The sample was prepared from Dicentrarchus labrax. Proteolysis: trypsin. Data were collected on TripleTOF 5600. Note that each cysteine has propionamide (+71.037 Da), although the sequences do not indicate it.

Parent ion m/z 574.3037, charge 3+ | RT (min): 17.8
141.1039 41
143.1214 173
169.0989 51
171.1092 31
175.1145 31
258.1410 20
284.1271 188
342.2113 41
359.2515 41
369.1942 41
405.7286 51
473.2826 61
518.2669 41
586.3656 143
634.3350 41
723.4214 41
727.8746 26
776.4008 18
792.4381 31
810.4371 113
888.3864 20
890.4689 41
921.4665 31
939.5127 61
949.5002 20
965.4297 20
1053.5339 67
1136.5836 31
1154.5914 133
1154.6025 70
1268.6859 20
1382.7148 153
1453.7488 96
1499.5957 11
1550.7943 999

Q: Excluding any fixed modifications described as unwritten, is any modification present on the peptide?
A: No reportable modification.

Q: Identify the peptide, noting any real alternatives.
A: GLPADITNESHLNAIR
How sure: very high
Alternatives: none close

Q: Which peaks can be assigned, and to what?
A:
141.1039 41 internal PA-CO
143.1214 173 n/a
169.0989 51 internal PA
171.1092 31 n/a
175.1145 31 n/a
258.1410 20 n/a
284.1271 188 n/a
342.2113 41 y3-NH3
359.2515 41 n/a
369.1942 41 n/a
405.7286 51 y7^2
473.2826 61 y4
518.2669 41 y9-H2O^2
586.3656 143 y5
634.3350 41 y11^2
723.4214 41 y6
727.8746 26 n/a
776.4008 18 n/a
792.4381 31 y7-H2O
810.4371 113 n/a
888.3864 20 n/a
890.4689 41 n/a
921.4665 31 n/a
939.5127 61 y8
949.5002 20 n/a
965.4297 20 n/a
1053.5339 67 y9
1136.5836 31 y10-H2O
1154.5914 133 y10
1154.6025 70 n/a
1268.6859 20 n/a
1382.7148 153 y12
1453.7488 96 y13
1499.5957 11 n/a
1550.7943 999 y14

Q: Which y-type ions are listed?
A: y4, y5, y6, y7, y8, y9, y10, y11, y12, y13 and y14.

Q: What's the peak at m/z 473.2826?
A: For m/z 473.2826, the assignment is y4: the last 4 residues (NAIR), charge 1+.